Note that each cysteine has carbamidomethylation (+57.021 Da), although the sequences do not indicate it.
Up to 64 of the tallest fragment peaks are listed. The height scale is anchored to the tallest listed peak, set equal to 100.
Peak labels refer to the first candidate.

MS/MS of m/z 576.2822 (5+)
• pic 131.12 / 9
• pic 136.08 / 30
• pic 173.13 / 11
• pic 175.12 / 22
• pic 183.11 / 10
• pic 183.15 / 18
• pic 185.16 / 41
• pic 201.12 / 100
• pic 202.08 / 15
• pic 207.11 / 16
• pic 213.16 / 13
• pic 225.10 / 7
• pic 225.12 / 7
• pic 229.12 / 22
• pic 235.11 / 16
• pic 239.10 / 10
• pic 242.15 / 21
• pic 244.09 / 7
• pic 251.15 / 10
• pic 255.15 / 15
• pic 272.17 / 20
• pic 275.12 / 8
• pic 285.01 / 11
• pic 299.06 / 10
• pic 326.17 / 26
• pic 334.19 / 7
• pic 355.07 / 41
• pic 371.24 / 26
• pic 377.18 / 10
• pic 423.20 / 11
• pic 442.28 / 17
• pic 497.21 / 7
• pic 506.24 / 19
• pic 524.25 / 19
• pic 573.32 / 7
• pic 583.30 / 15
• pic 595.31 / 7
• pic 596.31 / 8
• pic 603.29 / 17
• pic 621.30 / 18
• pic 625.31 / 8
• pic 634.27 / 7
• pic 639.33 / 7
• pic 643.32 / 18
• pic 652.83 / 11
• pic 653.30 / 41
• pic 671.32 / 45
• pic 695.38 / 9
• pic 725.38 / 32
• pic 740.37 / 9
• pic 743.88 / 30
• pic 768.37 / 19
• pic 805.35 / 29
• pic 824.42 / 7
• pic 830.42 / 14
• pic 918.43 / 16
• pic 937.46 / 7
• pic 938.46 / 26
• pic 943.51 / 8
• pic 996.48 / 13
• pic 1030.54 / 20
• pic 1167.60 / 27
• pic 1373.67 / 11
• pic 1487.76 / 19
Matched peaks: nothing assigned
Sequences that fit: none found

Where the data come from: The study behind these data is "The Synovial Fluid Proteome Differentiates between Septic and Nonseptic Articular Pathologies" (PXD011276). Taxon: Equus caballus. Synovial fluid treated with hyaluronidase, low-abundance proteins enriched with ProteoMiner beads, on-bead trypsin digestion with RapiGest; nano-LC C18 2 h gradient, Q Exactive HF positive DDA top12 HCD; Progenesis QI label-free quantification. Recorded for this sample: material: synovial fluid; health: osteochondrosis; extract: ProteoMiner low-abundance protein enrichment, on-bead tryptic digest. enzyme=trypsin.